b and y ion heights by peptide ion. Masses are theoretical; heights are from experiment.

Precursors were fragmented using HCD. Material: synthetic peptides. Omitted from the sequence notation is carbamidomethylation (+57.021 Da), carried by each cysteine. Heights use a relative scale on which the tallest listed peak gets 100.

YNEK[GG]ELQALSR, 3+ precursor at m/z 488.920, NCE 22
175.119	3	y1
188.121	1	y3(2+)
223.640	2	y4(2+)
262.151	17	y2
278.114	16	b2
287.669	11	y5(2+)
325.151	2	b4(2+)
344.211	10	y6(2+)
375.235	36	y3
389.672	6	b5(2+)
407.156	7	b3
446.214	17	b6(2+)
446.272	100	y4
510.243	25	b7(2+)
529.801	13	y8(2+)
545.762	10	b8(2+)
574.331	62	y5
594.323	22	y9(2+)
649.294	5	b4
651.344	22	y10(2+)
687.415	8	y6
778.337	27	b5
816.457	3	y7
891.421	15	b6
1019.479	1	b7
1090.516	1	b8

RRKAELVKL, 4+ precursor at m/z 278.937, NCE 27
132.102	9	y1
157.108	3	b2(2+)
180.136	2	y3(2+)
214.466	4	b5(3+)
221.156	14	b3(2+)
252.161	2	b6(3+)
256.674	12	b4(2+)
260.197	60	y2
313.210	4	b2
321.196	100	b5(2+)
327.882	4	b8(3+)
359.265	24	y3
377.738	53	b6(2+)
427.272	33	b7(2+)
472.349	3	y4
512.342	1	b4
641.384	4	b5
754.468	3	b6

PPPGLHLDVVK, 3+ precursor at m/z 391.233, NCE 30
147.113	68	y1
195.113	13	b2
246.181	26	y2
300.169	14	b6(2+)
345.250	16	y3
349.187	6	b4
355.713	12	y6(2+)
356.711	4	b7(2+)
412.255	5	y7(2+)
414.224	89	b8(2+)
440.766	13	y8(2+)
460.277	19	y4
462.271	26	b5
463.758	12	b9(2+)
489.293	100	y9(2+)
537.819	56	y10(2+)
573.361	25	y5
599.330	8	b6
710.420	18	y6
823.504	4	y7
827.441	8	b8
880.525	12	y8
926.509	3	b9
977.578	18	y9